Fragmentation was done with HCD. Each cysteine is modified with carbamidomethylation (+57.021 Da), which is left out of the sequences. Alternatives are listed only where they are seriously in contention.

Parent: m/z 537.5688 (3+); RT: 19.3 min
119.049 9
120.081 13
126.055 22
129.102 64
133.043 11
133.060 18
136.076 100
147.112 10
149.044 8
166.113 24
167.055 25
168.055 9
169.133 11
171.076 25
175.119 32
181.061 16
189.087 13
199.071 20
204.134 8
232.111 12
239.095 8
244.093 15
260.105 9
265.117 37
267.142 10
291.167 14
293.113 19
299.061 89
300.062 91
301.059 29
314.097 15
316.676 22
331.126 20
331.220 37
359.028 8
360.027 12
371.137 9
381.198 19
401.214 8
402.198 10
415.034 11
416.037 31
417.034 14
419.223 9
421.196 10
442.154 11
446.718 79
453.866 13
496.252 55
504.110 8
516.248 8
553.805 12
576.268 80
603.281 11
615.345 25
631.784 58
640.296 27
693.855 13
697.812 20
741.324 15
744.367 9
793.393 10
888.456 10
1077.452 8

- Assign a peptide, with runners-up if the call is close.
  {"ESDQCVMEVSDRR": "firm, 99%"}

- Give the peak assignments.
  y9²⁺ = 576.268, y7²⁺ = 446.718, y10-NH3²⁺ = 631.784, y8²⁺ = 496.252, y2 = 331.220, y1 = 175.119, y10²⁺ = 640.296, y2²⁺ = 166.113, y5²⁺ = 316.676, b2-H2O = 199.071, y11²⁺ = 697.812, internal SDQ = 331.126, y6²⁺ = 381.198, b3-H2O = 314.097, y12²⁺ = 741.324, a2 = 189.087, C(cam) immonium = 133.043, b4-H2O = 442.154, y4²⁺ = 267.142, y6-NH3 = 744.367, y4-NH3 = 516.248

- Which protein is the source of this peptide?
  Trefoil factor 2 (TFF2, Q03403), residues 77 to 89.